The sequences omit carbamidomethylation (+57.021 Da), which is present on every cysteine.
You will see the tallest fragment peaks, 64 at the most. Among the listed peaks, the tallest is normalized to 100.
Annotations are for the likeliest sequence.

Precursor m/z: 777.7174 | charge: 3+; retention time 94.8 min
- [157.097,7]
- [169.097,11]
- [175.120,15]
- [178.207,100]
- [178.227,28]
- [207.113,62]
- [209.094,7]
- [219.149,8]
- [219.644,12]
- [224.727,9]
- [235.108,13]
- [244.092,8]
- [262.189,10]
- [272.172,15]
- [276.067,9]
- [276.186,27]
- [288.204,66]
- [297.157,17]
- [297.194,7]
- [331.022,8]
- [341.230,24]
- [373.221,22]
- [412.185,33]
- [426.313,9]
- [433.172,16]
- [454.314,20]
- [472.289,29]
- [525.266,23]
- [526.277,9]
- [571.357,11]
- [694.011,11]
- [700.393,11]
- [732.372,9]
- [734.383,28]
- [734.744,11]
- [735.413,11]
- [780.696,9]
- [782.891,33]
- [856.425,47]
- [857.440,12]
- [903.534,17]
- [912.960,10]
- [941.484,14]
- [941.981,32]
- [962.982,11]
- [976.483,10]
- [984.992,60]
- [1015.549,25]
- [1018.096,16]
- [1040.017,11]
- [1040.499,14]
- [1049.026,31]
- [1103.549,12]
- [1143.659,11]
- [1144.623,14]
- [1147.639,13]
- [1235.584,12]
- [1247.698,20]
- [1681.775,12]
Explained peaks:
  175.120 y1
  207.113 a2
  235.108 b2
  288.204 y2
  433.172 b4-NH3
  732.372 y13 2+
  734.383 y6
  782.891 y14 2+
  856.425 y15 2+
  912.960 y16 2+
  941.484 y17 2+
  976.483 y18-NH3 2+
  984.992 y18 2+
  1040.017 y19-H2O 2+
  1040.499 y19-NH3 2+
  1049.026 y19 2+
Rank 1: SFQSGLFTAARQSTDAYPDLR
Certainty: near certain
PTMs: none
Elemental formula: C102H155N29O34
Matched intensity: 38%
Backbone bonds with an ion: 10 of 20
Residues whose order the peaks leave open: S1-F2, A9-D15, A16-D19

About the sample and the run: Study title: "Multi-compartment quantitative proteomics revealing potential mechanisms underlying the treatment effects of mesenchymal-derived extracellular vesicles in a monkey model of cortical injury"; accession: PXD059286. Sample species: Macaca mulatta. The sample: material: depleted plasma; health: cortical injury of primary motor cortex; time: 14 days after injury (before second infusion). Proteolysis was carried out with trypsin. The fragmentation method was HCD, and the measurements were made on Orbitrap Fusion Lumos.